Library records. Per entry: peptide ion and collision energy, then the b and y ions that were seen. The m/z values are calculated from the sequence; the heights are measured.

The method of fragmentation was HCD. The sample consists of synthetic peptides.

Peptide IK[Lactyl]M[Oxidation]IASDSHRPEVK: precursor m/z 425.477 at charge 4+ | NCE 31
527.767:9999 y9^2+
314.207:4292 b2
461.243:3510 b3
574.327:2820 b4
147.113:2815 y1
426.738:2470 y7^2+
563.286:2293 y10^2+
246.181:1975 y2
484.251:1733 y8^2+
231.125:1437 b3^2+
352.181:912 y9^3+
472.277:784 y4
628.378:748 y5
383.222:738 y6^2+
529.272:536 y13^3+
284.828:521 y7^3+
619.828:433 y11^2+
323.186:334 b5^2+
852.469:274 y7
614.311:264 b10^2+
366.702:244 b6^2+
518.264:232 b13^3+
645.364:137 b5
536.261:110 b9^2+
765.437:98 y6
375.224:90 y3
693.346:67 y12^2+
236.642:54 y4^2+
375.860:35 y10^3+
424.215:34 b7^2+
793.404:33 y13^2+
255.817:28 y6^3+
467.731:9 b8^2+
776.893:7 b13^2+

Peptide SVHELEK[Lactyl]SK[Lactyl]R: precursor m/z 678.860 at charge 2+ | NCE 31
585.809:9999 y8^2+
1033.552:4885 y7
904.510:4309 y6
324.167:3567 b3
453.209:2297 b4
791.426:2175 y5
662.383:1284 y4
462.267:1135 y3
175.119:1006 y1
1170.611:961 y8
566.293:648 b5
635.344:473 y9^2+
695.336:429 b6
187.108:315 b2
375.235:314 y2
895.452:298 b7
982.484:78 b8
1182.600:64 b9
591.804:30 b9^2+
452.759:16 y6^2+

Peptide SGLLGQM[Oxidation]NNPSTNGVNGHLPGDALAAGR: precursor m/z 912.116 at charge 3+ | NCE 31
827.437:9999 y9
175.119:5859 y1
258.145:5585 b3
902.458:4008 y19^2+
558.336:2434 y6
539.294:1799 y11^2+
428.250:1214 b5
940.521:1116 y10
303.178:1064 y3
959.480:1044 y20^2+
374.215:1025 y4
232.140:895 y2
244.153:875 y5^2+
931.430:823 b9
1016.501:812 y21^2+
1248.644:700 y13
1090.019:650 y22^2+
1031.492:619 b21^2+
1124.524:549 b23^2+
759.892:485 y16^2+
817.387:459 b8
1239.101:440 y25^2+
1077.580:436 y11
1182.559:421 y24^2+
673.363:415 y7
702.871:363 y15^2+
810.416:315 y17^2+
1134.601:269 y12
1518.777:249 y16
487.299:239 y5
730.384:205 y8
337.185:177 y7^2+
853.932:177 y18^2+
1404.734:154 y15
1347.713:130 y14
1216.563:111 b12
1216.585:111 b25^2+
624.826:82 y13^2+
1803.910:71 y19
1330.606:46 b13

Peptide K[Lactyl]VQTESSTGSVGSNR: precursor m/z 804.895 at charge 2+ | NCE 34
1181.539:9999 y12
951.449:9530 y10
1309.598:9032 y13
1080.492:5395 y11
300.192:5146 b2
864.417:4272 y9
175.119:3796 y1
428.250:3308 b3
676.337:3164 y7
433.215:3071 y4
777.385:2844 y8
1408.666:2041 y14
532.284:1146 y5
376.194:949 y3
619.316:927 y6
933.452:642 b8
289.162:462 y2

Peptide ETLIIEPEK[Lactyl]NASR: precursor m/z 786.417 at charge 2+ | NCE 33
873.442:9999 y7
1115.569:8383 y9
1002.485:7226 y8
344.182:2946 b3
1228.653:1932 y10
175.119:1557 y1
457.266:1280 b4
437.225:1070 y7^2+
231.098:1041 b2
647.347:915 y5
447.231:347 y4
1341.737:258 y11
262.151:231 y2
333.188:214 y3
776.390:168 y6
570.350:132 b5
501.746:129 y8^2+

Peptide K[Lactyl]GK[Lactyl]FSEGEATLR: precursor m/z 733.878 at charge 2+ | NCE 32
458.261:9999 b3
1009.495:7348 y9
862.427:6816 y8
646.352:3791 y6
1266.632:2583 y11
258.145:2331 b2
775.394:2110 y7
175.119:1786 y1
460.288:1701 y4
1209.611:1599 y10
605.329:1094 b4
389.251:795 y3
288.203:600 y2
589.330:461 y5
692.361:259 b5
821.404:179 b6
1007.468:134 b8
1292.637:40 b11
646.822:30 b11^2+
504.238:29 b8^2+
1078.505:22 b9
505.251:10 y9^2+

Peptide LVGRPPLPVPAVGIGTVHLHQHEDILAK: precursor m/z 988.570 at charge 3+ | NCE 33
929.593:9999 b9
147.113:6083 y1
426.282:4179 b4
1260.695:3593 b24^2+
218.150:3535 y2
733.472:3510 b7
1253.773:3303 b13
444.318:3176 y4
1340.707:2671 y11
331.234:2622 y3
415.766:2455 b8^2+
1097.683:2440 b11
1006.102:2336 b20^2+
881.030:2178 b18^2+
1090.564:1972 y9

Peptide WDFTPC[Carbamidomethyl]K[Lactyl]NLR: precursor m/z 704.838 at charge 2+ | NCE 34
302.114:9999 b2
175.119:4770 y1
449.182:1777 b3
602.362:1496 y4
402.246:1225 y3
288.203:784 y2

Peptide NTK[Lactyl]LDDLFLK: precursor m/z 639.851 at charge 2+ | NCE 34
863.487:9999 y7
147.113:6640 y1
750.403:6445 y6
1063.603:4814 y8
260.197:4687 y2
407.265:3774 y3
416.214:3491 b3
520.349:2934 y4
216.098:2275 b2
635.376:2116 y5
532.305:648 y8^2+

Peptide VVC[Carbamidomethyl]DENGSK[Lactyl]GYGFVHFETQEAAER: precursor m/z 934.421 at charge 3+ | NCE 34
175.119:9999 y1
1080.496:9408 y9
1217.555:7607 y10
933.427:4392 y8
1316.623:4001 y11
609.281:3664 y10^2+
446.236:3623 y4
804.385:3540 y7
199.144:3383 b2
970.961:2751 y16^2+
575.278:2008 y5

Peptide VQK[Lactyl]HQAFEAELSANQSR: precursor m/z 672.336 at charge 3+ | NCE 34
662.322:9999 y6
775.406:4858 y7
575.290:3613 y5
504.252:2807 y4
904.448:2356 y8
975.485:1946 y9
764.405:1805 b6
1240.596:1759 b10
175.119:1507 y1
1040.516:1409 b8
262.151:1317 y2
911.473:1296 b7
520.762:1246 b8^2+
1111.553:1214 b9
228.134:1191 b2
556.280:855 b9^2+
693.368:849 b5
1104.528:844 y10
390.210:573 y3
565.309:520 b4
382.706:513 b6^2+
456.240:478 b7^2+
813.400:411 b14^2+
428.250:335 b3
388.206:314 y7^2+
958.466:304 y16^2+
620.801:300 b10^2+
1251.596:241 y11
347.188:201 b5^2+

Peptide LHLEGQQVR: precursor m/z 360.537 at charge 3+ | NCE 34
175.119:9999 y1
251.150:8583 b2
364.234:3635 b3
274.187:2932 y2
402.246:2893 y3
493.277:635 b4
550.298:330 b5
587.326:177 y5
530.305:135 y4
678.357:121 b6